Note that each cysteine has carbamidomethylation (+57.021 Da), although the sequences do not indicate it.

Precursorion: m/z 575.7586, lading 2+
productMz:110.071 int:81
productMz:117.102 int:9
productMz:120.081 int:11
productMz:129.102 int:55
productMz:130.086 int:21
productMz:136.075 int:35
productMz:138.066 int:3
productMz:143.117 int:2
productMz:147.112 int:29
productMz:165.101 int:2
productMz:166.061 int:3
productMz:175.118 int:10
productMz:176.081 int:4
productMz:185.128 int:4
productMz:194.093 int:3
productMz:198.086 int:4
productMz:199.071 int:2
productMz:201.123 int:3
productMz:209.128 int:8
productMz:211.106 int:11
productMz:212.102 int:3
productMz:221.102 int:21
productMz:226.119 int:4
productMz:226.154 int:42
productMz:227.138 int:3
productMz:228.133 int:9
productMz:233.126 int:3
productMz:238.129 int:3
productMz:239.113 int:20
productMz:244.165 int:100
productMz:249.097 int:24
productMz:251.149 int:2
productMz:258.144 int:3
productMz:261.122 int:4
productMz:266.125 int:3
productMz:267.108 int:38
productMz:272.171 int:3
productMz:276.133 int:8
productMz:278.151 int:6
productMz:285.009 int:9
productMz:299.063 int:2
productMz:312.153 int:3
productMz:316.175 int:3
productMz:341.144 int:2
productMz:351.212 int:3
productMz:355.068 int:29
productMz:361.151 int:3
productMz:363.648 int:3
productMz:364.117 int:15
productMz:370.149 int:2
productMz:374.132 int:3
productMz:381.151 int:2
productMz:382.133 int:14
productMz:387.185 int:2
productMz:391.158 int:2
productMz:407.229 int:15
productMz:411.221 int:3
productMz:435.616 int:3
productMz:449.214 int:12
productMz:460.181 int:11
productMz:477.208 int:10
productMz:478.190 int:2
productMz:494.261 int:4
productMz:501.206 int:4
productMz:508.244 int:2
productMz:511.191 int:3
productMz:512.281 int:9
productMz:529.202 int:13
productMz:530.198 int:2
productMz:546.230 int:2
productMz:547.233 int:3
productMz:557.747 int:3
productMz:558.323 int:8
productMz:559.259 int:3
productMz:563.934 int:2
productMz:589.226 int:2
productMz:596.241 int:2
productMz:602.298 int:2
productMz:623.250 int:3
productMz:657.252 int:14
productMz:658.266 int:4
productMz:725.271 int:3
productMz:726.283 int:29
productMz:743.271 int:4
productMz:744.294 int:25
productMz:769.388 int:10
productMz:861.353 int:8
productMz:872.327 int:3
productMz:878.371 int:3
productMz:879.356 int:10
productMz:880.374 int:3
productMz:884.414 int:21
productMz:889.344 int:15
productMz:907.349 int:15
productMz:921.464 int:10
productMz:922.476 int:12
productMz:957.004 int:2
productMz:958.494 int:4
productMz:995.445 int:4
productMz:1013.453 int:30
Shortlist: {"HQ(deam)DFQSYPK": "firm"}
Modifications: deamidation on Q2; Formula: C52H71N13O17; Theoretical neutral mass: 1149.5091 Da; From protein: Interleukin-1 receptor type 2 (IL1R2, P27930); Residues: 390-398; Observed mass: 1149.503 Da; Residues the ladder does not order: none
Peak annotations: immonium H (110.071), immonium F (120.081), y1-H2O (129.102), y1-NH3 (130.086), immonium Y (136.075), y1 (147.112), y2-H2O (226.154), y2-NH3 (227.138), internal-YP-CO (233.126), a2 (239.113), y2 (244.165), b2-H2O (249.097), internal-YP (261.122), b2 (267.108), internal-FQ (276.133), b6-H2O 2+ (363.648), b3 (382.133), internal-DFQ (391.158), y3 (407.229), internal-DFQS (478.190), y4 (494.261), a4 (501.206), b4-H2O (511.191), b4 (529.202), b5 (657.252), b6-H2O (726.283), b6 (744.294), y6 (769.388), a7 (879.356), y7 (884.414), b7-H2O (889.344), b7 (907.349), y8-H2O (995.445), y8 (1013.453)

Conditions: Material from Homo sapiens was analysed. Fragmentation: HCD.